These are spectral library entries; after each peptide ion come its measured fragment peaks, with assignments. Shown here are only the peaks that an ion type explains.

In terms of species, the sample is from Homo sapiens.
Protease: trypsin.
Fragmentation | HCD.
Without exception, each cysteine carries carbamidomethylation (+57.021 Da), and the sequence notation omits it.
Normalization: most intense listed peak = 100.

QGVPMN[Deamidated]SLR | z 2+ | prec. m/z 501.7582
158.0932 5 a2
168.0778 22 b2-H2O
169.0617 4 b2-NH3
175.1198 8 y1
186.0883 22 b2
201.1067 7 internal PM-CO
229.1015 2 internal PM
257.1613 4 a3
267.1464 15 b3-H2O
268.1299 19 b3-NH3
271.1765 1 y2-NH3
285.1570 37 b3
288.2057 1 y2
344.1295 1 internal PMN[Deamidated]
359.6829 45 y6^2
365.1835 2 b4-NH3
375.2370 35 y3
490.2650 37 y4
492.7534 32 prec-H2O^2
610.2692 2 b6-H2O
621.3048 15 y5
700.3492 4 y6-H2O
718.3593 100 y6
817.4290 6 y7
874.4454 7 y8
Estimated confidence: firm, 99%

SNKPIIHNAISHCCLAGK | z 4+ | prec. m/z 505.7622
110.0717 79 imm. H
129.1026 100 y1-H2O
130.0866 17 y1-NH3
133.0433 7 imm. C(cam)
147.1130 15 y1
183.1495 29 internal PI-CO
185.0560 8 b2-NH3
186.0875 10 internal NA
186.1239 10 y2-H2O
202.0825 13 b2
204.1346 26 y2
211.1444 16 internal PI
251.1507 6 internal IH
252.1094 9 internal HN
275.1715 15 y3
313.1508 12 b3-NH3
321.0684 5 internal CC
324.2284 6 internal PII
388.2557 6 y4
423.1918 8 y7^2
434.1528 5 internal CCL
436.2301 5 internal IHNA
452.7538 5 b8^2
456.5488 10 y12^3
461.2874 4 internal PIIH
466.7083 12 y8^2
488.2724 4 b9^2
501.5044 7 prec-NH3^4
523.2490 4 y9^2
523.2874 4 b5-NH3
540.3149 10 b5
544.9306 9 b14^3
548.2853 14 y5
558.7681 7 y10^2
564.2893 19 y15^3
615.7896 17 y11^2
636.3724 5 b6-NH3
646.3676 7 internal PIIHNA
653.3981 11 b6
684.3196 20 y12^2
708.3171 29 y6
740.8618 14 y13^2
797.4041 6 y14^2
845.3762 9 y7
845.9309 10 y15^2
932.4080 28 y8
1045.4917 6 y9
1116.5273 6 y10
1230.5742 7 y11
Estimated confidence: firm, 99%